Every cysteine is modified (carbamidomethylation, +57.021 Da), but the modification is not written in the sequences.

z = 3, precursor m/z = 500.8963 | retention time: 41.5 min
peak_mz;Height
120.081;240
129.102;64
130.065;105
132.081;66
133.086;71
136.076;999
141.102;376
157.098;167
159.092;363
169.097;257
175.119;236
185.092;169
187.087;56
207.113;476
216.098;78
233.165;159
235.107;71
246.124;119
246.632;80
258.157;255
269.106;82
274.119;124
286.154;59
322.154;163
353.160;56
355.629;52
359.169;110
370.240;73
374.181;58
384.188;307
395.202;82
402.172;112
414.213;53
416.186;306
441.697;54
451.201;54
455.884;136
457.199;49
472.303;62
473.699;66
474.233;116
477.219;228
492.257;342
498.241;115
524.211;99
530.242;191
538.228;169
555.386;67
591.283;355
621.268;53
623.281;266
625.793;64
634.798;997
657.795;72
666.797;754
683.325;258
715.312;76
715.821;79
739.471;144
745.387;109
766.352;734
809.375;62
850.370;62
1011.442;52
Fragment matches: 175.119 y1 | 322.154 y2 | 451.201 y3 | 538.228 y4 | 809.375 y7 | 473.699 y8++ | 530.242 y9++ | 623.281 y10++ | 666.797 y11++ | 477.219 y12+++ | 169.097 b2 | 850.370 b8 | 258.157 y2-CH4SO | 474.233 y4-CH4SO | 745.387 y7-CH4SO | 441.697 y8-CH4SO++ | 498.241 y9-CH4SO++ | 591.283 y10-CH4SO++ | 634.798 y11-CH4SO++ | 657.795 y11-H2O++ | 141.102 a2 | 524.211 internal-SWID(na) | 621.268 internal-PSWID(na) | 159.092 imm W
Match: APSWIDTGLSEM(ox)R + a sodium ion in place of a proton (+21.982 Da) (site open)
How sure: high
Could also be: -
From protein: Alpha-crystallin B chain (CRYAB, P02510)
Residues: 57-69

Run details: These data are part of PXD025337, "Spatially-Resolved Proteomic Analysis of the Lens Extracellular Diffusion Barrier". The sample was obtained from Bos taurus. Experimental condition: material: lens cortex (laser capture microdissected). Digestion enzyme: trypsin. MS/MS on Q Exactive Plus, fragmentation by HCD.